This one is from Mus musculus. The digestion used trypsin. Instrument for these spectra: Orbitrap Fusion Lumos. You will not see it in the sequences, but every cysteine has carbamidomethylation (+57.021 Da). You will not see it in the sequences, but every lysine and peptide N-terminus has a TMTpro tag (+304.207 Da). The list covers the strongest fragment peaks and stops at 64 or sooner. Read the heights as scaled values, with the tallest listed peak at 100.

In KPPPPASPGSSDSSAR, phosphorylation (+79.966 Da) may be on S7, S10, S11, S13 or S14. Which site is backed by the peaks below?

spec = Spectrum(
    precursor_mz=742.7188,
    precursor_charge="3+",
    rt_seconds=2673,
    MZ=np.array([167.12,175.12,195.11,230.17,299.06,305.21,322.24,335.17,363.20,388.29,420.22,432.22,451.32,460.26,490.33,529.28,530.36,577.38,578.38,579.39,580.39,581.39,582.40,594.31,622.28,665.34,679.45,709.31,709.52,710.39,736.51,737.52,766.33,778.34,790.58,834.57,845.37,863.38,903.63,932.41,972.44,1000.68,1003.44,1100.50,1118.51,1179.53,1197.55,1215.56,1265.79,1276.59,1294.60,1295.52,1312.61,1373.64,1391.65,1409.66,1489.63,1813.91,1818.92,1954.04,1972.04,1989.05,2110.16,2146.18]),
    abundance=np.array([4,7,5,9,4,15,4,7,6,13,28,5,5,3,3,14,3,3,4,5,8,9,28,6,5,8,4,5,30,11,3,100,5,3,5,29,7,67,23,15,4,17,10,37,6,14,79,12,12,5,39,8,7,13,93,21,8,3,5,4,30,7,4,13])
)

y7 at 709.31, y8 at 766.33 and y9 at 863.38: consistent with S7, not with S10. Ion evidence (y6 at 622.28, y8 at 766.33 and y9 at 863.38) fits S7, not S11. Localization to S7 is in line with y4 at 420.22, y8 at 766.33 and y9 at 863.38; localization to S13 is not. It sits on S7: KPPPPAS(+79.97)PGSSDSSAR.

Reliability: very strong, 99%
Ions assigned: 167.12: internal-PP-CO; 175.12: y1; 195.11: internal-PP; 305.21: cleaved tag; 363.20: internal-PPPA; 420.22: y4; 460.26: internal-PPPPA; 622.28: y6; 709.31: y7; 709.52: a1; 737.52: b1; 766.33: y8; 834.57: b2; 845.37: y9-H2O; 863.38: y9; 903.63: a3; 932.41: y10-H3PO4; 1003.44: y11-H3PO4; 1100.50: y12-H3PO4; 1197.55: y13-H3PO4; 1265.79: b7-H3PO4; 1294.60: y14-H3PO4; 1295.52: y13; 1391.65: y15-H3PO4; 1489.63: y15; 1954.04: b15-H3PO4